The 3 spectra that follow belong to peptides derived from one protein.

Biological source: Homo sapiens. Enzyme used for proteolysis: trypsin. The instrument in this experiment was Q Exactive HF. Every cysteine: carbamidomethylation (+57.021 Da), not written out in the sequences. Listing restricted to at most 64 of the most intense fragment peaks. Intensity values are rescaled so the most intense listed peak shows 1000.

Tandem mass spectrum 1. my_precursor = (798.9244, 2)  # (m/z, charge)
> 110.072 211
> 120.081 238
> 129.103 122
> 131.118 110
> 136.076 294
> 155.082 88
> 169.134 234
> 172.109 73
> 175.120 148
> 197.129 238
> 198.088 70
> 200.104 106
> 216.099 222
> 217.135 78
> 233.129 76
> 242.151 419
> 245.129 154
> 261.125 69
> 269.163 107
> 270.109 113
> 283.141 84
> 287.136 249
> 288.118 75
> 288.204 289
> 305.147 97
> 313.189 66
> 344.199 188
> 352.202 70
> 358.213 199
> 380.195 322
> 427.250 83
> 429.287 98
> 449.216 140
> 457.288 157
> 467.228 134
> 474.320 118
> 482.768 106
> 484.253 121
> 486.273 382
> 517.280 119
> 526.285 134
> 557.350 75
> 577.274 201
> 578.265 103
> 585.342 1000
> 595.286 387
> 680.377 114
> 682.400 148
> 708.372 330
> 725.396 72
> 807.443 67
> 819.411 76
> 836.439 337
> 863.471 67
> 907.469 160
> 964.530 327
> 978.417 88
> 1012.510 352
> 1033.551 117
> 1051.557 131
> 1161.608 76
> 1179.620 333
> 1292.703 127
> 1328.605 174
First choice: VPFLQPPGQSQLQAS
How sure: 99%
Interpreted peaks: 305.147 [y3 +QAS]; 1012.510 [y10]; 197.129 [b2 +VP]; 344.199 [b3 +F]; 585.342 [b5 +LQ]; 682.400 [b6 +P]; 964.530 [b9 +PGQ]; 1051.557 [b10 +S]; 1179.620 [b11 +Q]; 1292.703 [b12 +L]; 287.136 [y3-H2O]; 288.118 [y3-NH3]; 1033.551 [b10-H2O]; 1161.608 [b11-H2O]; 169.134 [a2]; 557.350 [a5]; 283.141 [int. PGQ]; 313.189 [int. LQA]; 358.213 [int. PFL]; 380.195 [int. QPPG]; 467.228 [int. PPGQS]; 486.273 [int. PFLQ]; 595.286 [int. PPGQSQ]; 680.377 [int. PFLQPP]; 120.081 [F immonium]

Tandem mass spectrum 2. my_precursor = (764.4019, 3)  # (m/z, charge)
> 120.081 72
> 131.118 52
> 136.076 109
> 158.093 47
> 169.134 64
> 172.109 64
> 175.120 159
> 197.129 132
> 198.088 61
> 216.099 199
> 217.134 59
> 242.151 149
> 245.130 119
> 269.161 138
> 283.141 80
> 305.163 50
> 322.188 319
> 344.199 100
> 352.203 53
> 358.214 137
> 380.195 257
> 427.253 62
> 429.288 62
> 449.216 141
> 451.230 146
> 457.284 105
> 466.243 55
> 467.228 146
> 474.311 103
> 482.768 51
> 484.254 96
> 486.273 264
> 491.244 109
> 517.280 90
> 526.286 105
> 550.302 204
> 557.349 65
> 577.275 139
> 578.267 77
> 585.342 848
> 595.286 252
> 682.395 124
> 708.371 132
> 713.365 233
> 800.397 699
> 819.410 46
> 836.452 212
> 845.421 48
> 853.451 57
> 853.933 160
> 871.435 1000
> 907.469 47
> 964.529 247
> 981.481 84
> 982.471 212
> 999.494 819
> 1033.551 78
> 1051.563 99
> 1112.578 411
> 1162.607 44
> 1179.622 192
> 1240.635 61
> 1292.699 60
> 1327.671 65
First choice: VPFLQPPGQSQLQASYVEFR
How sure: 98%
Interpreted peaks: 175.120 [y1 +R]; 322.188 [y2 +F]; 451.230 [y3 +E]; 550.302 [y4 +V]; 713.365 [y5 +Y]; 800.397 [y6 +S]; 871.435 [y7 +A]; 999.494 [y8 +Q]; 1112.578 [y9 +L]; 1240.635 [y10 +Q]; 1327.671 [y11 +S]; 853.933 [y15++]; 197.129 [b2 +VP]; 344.199 [b3 +F]; 457.284 [b4 +L]; 585.342 [b5 +Q]; 682.395 [b6 +P]; 964.529 [b9 +PGQ]; 1051.563 [b10 +S]; 1179.622 [b11 +Q]; 1292.699 [b12 +L]; 158.093 [y1-NH3]; 305.163 [y2-NH3]; 981.481 [y8-H2O]; 982.471 [y8-NH3]; 491.244 [y8-H2O++]; 845.421 [y15-NH3++]; 1033.551 [b10-H2O]; 169.134 [a2]; 429.288 [a4]; 557.349 [a5]; 198.088 [int. QS-H2O]; 216.099 [int. QS]; 217.134 [int. PF-CO]; 242.151 [int. LQ]; 245.130 [int. PF]; 283.141 [int. PGQ]; 358.214 [int. PFL]; 380.195 [int. QPPG]; 467.228 [int. PPGQS]; 486.273 [int. PFLQ]; 595.286 [int. PPGQSQ]; 120.081 [F immonium]; 136.076 [Y immonium]

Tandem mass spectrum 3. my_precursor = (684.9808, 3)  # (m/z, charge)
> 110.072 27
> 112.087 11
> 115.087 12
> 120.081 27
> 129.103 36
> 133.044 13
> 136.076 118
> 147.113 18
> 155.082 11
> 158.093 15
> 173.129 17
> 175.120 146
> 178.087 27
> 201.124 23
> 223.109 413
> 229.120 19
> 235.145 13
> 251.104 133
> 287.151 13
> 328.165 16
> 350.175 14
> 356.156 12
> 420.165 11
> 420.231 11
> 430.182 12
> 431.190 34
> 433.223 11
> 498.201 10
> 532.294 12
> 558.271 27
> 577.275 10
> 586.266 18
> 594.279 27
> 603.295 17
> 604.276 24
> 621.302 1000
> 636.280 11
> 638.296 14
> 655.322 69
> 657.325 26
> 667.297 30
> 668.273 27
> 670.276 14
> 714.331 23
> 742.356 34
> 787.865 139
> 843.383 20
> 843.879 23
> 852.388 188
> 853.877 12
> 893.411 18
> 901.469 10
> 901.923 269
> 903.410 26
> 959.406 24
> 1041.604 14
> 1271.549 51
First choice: SYVEFRPSQGCSPGYYR
How sure: 99%
Interpreted peaks: 175.120 [y1 +R]; 558.271 [y4 +GYY]; 655.322 [y5 +P]; 328.165 [y5++]; 742.356 [y6 +S]; 959.406 [y8 +GC]; 1271.549 [y11 +PSQ]; 636.280 [y11++]; 714.331 [y12++ +R]; 787.865 [y13++ +F]; 852.388 [y14++ +E]; 901.923 [y15++ +V]; 251.104 [b2 +SY]; 350.175 [b3 +V]; 158.093 [y1-NH3]; 638.296 [y5-NH3]; 843.383 [y14-H2O++]; 843.879 [y14-NH3++]; 893.411 [y15-NH3++]; 223.109 [a2]; 155.082 [int. PG]; 201.124 [int. VE-CO]; 229.120 [int. VE]; 433.223 [int. EFR]; 112.087 [R-NH3 immonium]; 120.081 [F immonium]; 133.044 [C(cam) immonium]; 136.076 [Y immonium]

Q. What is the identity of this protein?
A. Isoform 1 of Laminin subunit alpha-3 (LAMA3, Q16787-1).